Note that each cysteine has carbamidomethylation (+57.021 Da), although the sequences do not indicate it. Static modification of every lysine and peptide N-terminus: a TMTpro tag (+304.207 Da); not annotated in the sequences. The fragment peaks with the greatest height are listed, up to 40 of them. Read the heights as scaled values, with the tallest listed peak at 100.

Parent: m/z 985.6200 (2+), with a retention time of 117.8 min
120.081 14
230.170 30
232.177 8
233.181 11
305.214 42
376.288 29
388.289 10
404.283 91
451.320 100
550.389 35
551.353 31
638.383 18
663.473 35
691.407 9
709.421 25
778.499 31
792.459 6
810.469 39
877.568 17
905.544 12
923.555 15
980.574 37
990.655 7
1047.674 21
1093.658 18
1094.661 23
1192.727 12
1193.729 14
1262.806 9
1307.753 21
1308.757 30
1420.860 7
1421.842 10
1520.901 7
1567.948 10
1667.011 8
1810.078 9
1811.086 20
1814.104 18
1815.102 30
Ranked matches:
1. VFSATLGLVDIVK (0.90)
PTMs: only the fixed ones; Theoretical neutral mass: 1969.2109 Da; Mass error: +7.4 ppm; Bond coverage: 12 of 12; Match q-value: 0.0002; From protein: Poly [ADP-ribose] polymerase 1 (PARP1, P09874); Organism: Homo sapiens; Stretches of unproven order: none
Explained peaks: 120.081 (imm. F), 305.214 (cleaved tag), 376.288 (a1), 404.283 (b1), 451.320 (y1), 550.389 (y2), 551.353 (b2), 638.383 (b3), 663.473 (y3), 691.407 (b4-H2O), 709.421 (b4), 778.499 (y4), 792.459 (b5-H2O), 810.469 (b5), 877.568 (y5), 905.544 (b6-H2O), 923.555 (b6), 980.574 (b7), 990.655 (y6), 1047.674 (y7), 1093.658 (b8), 1094.661 (b8 M+1), 1192.727 (b9), 1193.729 (b9 M+1), 1307.753 (b10), 1308.757 (b10 M+1)

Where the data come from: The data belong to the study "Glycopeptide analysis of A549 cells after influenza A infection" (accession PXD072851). Sample details: organism: Homo sapiens; influenza A virus; strain: A549; material: cells; fraction: F14. Digested with trypsin. Ions fragmented via HCD.